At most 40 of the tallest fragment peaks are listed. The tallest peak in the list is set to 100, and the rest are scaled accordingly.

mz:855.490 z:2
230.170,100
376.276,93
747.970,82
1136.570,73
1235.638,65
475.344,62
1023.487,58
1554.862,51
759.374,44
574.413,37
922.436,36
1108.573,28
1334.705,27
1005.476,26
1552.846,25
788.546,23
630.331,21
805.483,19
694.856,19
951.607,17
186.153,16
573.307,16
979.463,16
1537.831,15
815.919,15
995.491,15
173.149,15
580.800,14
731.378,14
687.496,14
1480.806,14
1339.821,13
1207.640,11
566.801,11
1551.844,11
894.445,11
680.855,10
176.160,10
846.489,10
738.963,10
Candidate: [TMT6plex]-DK[Succinyl]GEYTLVVK[TMT6plex] (confidence 0.90)
PTMs: a TMT 6/10/11-plex tag on the N-terminus, succinylation on K2 and a TMT 6/10/11-plex tag on K10; Formula: C72[13C]8H130N14[15N]2O24; Matched intensity: 69%; Bond coverage: 8 of 9; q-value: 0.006; Neutral mass: 1708.965 Da; Order not shown by the fragments: D1-K2
Peak labels: [(376.28, "y1 +K[TMT6plex]"), (475.34, "y2 +V"), (574.41, "y3 +V"), (687.50, "y4 +L"), (788.55, "y5 +T"), (951.61, "y6 +Y"), (573.31, "b2 +[TMT6plex]-DK[Succinyl]"), (630.33, "b3 +G"), (759.37, "b4 +E"), (922.44, "b5 +Y"), (1023.49, "b6 +T"), (1136.57, "b7 +L"), (1235.64, "b8 +V"), (1334.71, "b9 +V"), (1005.48, "b6-H2O"), (731.38, "a4"), (894.45, "a5"), (995.49, "a6"), (1108.57, "a7"), (1207.64, "a8"), (846.49, "parent-H2O^2"), (230.17, "intact tag")]

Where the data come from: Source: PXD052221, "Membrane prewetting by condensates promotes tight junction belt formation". Sample from Canis lupus familiaris. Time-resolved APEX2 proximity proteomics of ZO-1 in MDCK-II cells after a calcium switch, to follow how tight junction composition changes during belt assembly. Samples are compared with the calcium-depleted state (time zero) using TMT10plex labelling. Sample details: strain: MDCK-II. Digestion enzyme: trypsin. Spectra from Orbitrap Fusion Lumos.